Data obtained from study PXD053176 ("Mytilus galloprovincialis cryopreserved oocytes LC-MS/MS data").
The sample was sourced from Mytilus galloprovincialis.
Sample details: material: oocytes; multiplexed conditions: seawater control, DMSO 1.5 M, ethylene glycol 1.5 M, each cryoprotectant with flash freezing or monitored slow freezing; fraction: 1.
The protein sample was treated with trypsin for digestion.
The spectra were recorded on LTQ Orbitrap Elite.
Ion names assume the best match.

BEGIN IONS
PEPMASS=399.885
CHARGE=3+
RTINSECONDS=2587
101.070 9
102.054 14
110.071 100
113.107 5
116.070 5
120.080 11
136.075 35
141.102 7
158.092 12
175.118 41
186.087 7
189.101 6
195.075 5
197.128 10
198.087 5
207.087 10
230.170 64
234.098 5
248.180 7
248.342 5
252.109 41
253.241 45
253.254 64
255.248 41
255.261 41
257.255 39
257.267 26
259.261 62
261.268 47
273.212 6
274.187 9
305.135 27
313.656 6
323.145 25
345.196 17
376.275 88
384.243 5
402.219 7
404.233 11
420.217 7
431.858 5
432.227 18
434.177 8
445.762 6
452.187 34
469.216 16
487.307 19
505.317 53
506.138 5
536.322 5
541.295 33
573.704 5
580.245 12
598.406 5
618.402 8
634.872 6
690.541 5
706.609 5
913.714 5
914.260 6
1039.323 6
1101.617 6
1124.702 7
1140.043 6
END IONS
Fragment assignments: 376.275 [y1 +K[TMT6plex]]; 505.317 [y2 +E]; 618.402 [y3 +L]; 252.109 [b2 +HN]; 323.145 [b3 +A]; 452.187 [b4 +E]; 580.245 [b5 +Q]; 487.307 [y2-H2O]; 234.098 [b2-H2O]; 305.135 [b3-H2O]; 434.177 [b4-H2O]; 101.070 [immonium Q]; 102.054 [immonium E]; 110.071 [immonium H]; 230.170 [intact tag]
Call: HNAEQLEK[TMT6plex]
ID confidence: 99%
Next best: nothing close
Mods: a TMT 6/10/11-plex tag on K8
Molecular formula: C48[13C]4H85N14[15N]O17
Calculated mass: 1196.6352 Da
Share of listed intensity explained: 40%
Protein match: Clathrin light chain (MGAL_10B073122, A0A8B6DB95)
Order not fixed by the main ion series: H1-N2